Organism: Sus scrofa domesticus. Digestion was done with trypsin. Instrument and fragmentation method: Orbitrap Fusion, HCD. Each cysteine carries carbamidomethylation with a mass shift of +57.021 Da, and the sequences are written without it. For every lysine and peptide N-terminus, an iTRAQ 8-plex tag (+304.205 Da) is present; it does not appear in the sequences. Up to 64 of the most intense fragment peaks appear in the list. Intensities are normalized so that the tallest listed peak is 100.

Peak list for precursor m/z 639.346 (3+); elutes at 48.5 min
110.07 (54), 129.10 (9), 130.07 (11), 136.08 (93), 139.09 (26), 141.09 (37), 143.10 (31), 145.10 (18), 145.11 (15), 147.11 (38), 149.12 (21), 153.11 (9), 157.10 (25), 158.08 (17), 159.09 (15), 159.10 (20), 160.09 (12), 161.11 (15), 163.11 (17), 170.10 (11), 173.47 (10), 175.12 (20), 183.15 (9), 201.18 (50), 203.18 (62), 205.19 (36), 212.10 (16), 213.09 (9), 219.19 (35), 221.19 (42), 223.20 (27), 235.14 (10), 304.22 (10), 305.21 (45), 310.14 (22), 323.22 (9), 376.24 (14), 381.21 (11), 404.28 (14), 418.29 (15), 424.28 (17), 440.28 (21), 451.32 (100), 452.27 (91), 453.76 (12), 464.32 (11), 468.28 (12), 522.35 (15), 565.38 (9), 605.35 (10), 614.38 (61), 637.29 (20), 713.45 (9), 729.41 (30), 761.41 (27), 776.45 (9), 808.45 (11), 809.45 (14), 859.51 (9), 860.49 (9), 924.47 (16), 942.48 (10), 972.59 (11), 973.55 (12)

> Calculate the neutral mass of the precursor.
In daltons, 1915.016, from (m/z − 1.00728) × 3.

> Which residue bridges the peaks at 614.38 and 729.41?
The residue mass of aspartate (D) is 115.03, which matches the gap of 115.03.

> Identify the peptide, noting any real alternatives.
FPPDVGGNVDYK
Chance of being right: 99%

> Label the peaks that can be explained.
136.08 is imm. Y | 310.14 is int. PPD | 424.28 is a1 | 451.32 is y1 | 452.27 is b1 | 614.38 is y2 | 729.41 is y3 | 761.41 is b4 | 860.49 is b5

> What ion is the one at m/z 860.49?
Identity of m/z 860.49: b5 - the first 5 residues (FPPDV), charge 1+.

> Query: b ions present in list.
b1, b4 and b5.

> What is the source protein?
Myosin light chain phosphorylatable fast skeletal muscle protein (Mylpf, Q19AA7), residues 143 to 154; number of other genes with the same peptide: 2.

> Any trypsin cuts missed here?
No missed cleavages.